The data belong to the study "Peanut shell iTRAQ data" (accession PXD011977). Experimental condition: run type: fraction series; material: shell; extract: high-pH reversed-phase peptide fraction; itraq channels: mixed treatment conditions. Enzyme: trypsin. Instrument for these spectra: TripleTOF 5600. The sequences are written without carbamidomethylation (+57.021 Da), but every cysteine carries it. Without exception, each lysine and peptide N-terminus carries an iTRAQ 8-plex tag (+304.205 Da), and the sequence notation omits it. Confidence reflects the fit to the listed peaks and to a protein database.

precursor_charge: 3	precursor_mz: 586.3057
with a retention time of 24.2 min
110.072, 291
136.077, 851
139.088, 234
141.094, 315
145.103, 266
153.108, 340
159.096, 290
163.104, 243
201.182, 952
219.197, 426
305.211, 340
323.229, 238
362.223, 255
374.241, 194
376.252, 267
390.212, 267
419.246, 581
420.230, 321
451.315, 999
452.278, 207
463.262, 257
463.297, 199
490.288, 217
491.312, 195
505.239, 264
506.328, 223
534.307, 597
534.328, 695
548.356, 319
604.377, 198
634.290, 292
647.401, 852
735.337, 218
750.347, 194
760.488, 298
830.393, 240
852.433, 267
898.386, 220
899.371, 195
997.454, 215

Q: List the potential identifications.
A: GTAILVYTEDQSR
Estimated confidence: near certain

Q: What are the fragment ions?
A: 390.212 -> y(3) | 505.239 -> y(4) | 634.290 -> y(5) | 735.337 -> y(6) | 898.386 -> y(7) | 997.454 -> y(8) | 362.223 -> b(1) | 463.297 -> b(2) | 534.328 -> b(3) | 647.401 -> b(4) | 760.488 -> b(5) | 506.328 -> a(3) | 136.077 -> immonium Y | 305.211 -> intact tag

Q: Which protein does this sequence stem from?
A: DEAD-box ATP-dependent RNA helicase (Ahy_B07g088496, A0A444YEL8), residues 496 to 508; number of other genes with the same peptide: 1.